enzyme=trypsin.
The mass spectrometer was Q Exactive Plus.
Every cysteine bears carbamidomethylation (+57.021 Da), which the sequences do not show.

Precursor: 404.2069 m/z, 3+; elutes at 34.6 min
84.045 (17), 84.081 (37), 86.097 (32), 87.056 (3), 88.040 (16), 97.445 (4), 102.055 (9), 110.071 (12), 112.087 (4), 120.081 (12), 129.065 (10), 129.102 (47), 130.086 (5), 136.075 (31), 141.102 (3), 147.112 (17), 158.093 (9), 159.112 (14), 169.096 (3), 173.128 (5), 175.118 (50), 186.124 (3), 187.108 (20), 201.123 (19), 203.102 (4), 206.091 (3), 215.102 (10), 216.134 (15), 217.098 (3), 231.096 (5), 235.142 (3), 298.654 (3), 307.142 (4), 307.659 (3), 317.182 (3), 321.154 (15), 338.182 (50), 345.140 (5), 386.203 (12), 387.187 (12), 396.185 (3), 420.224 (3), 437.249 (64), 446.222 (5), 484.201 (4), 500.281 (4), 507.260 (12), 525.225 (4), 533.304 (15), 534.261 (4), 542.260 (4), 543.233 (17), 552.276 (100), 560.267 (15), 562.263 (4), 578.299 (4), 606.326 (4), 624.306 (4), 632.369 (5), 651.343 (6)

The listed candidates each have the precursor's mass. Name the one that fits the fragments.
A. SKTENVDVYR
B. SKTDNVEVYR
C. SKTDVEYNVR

A; SKTENVDVYR. b and y ions with a match: 9 for A, 5 for B and 3 for C.

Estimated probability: 99%
Ion assignments:
m/z 552.276: y4+
m/z 437.249: y3+
m/z 175.118: y1+
m/z 338.182: y2+
m/z 84.081: immonium K-NH3
m/z 136.075: immonium Y
m/z 84.045: immonium E-H2O
m/z 88.040: immonium D
m/z 216.134: b2+
m/z 321.154: y2-NH3+
m/z 560.267: b5+
m/z 215.102: b4-NH3++
m/z 102.055: immonium E
m/z 158.093: y1-NH3+
m/z 651.343: y5+
m/z 446.222: b4+
m/z 345.140: internal-TEN
m/z 231.096: internal-TE
m/z 112.087: immonium R-NH3
m/z 534.261: y4-H2O+
m/z 203.102: internal-TE-CO
m/z 542.260: b5-H2O+
m/z 317.182: b3+
m/z 87.056: immonium N
m/z 420.224: y3-NH3+